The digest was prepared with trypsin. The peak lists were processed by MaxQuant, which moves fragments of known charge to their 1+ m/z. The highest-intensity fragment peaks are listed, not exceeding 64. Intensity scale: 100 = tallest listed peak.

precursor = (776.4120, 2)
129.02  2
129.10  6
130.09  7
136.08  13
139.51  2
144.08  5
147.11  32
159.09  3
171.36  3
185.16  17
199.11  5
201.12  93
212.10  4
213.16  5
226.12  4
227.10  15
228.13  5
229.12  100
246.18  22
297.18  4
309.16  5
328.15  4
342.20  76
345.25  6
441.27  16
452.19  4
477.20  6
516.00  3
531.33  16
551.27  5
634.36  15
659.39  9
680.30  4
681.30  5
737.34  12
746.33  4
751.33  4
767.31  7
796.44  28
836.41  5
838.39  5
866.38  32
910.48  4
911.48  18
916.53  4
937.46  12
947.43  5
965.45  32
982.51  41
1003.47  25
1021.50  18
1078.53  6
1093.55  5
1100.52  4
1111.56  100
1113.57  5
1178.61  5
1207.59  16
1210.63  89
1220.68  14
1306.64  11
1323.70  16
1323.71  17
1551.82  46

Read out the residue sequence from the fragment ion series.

Given a precursor m/z of 776.4120 and a charge of 2+, the neutral mass equals 1550.809 Da.

y ladder, starting at 19.018 for water plus a proton, read from the C-terminus:
y1 147.11: +128.09 = K
y2 246.18: +99.07 = V
y3 345.25: +99.07 = V
y4 531.33: +186.08 = W
y5 659.39: +128.06 = Q
y6 796.44: +137.05 = H
y7 911.48: +115.04 = D
y8 982.51: +71.03 = A
y9 1111.56: +129.05 = E
y10 1210.63: +99.07 = V
y11 1323.70: +113.07 = L/I
MH+ - last y ion: 228.12 = a gap that could be D + L/I, or E + V

b ions: N-terminus first, starting mass one proton (1.007):
b2 229.12: +228.11 = a gap that could be D + L/I, or E + V, or M + P
b3 342.20: +113.08 = L/I
b4 441.27: +99.07 = V
b 1021.50: +580.23 = unidentified residues
b 1207.59: +186.09 = W
b 1306.64: +99.05 = V
Going from the last b ion to the whole peptide (MH+ minus water): 227.17 = a gap that could be K + V

That gives [228.11]LVEADHQWVVK; these steps do not settle the rest. Read L as L or I.

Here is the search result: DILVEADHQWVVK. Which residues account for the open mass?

DI accounts for the 228.11 gap (calc. 228.111).
Peptide mass: 1550.809 Da (calculated).

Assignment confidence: 99%
Identified fragments:
| m/z | ion |
|---|---|
| 147.11 | y1 |
| 246.18 | y2 |
| 345.25 | y3 |
| 531.33 | y4 |
| 659.39 | y5 |
| 796.44 | y6 |
| 911.48 | y7 |
| 982.51 | y8 |
| 1111.56 | y9 |
| 1210.63 | y10 |
| 1323.70 | y11 |
| 229.12 | b2 |
| 342.20 | b3 |
| 441.27 | b4 |
| 1021.50 | b9 |
| 1207.59 | b10 |
| 1306.64 | b11 |
| 129.10 | y1-H2O |
| 130.09 | y1-NH3 |
| 1093.55 | y9-H2O |
| 201.12 | a2 |
| 1551.82 | precursor |
| 185.16 | internal LV-CO |
| 213.16 | internal LV |
| 452.19 | internal ADHQ |
| 159.09 | immonium W |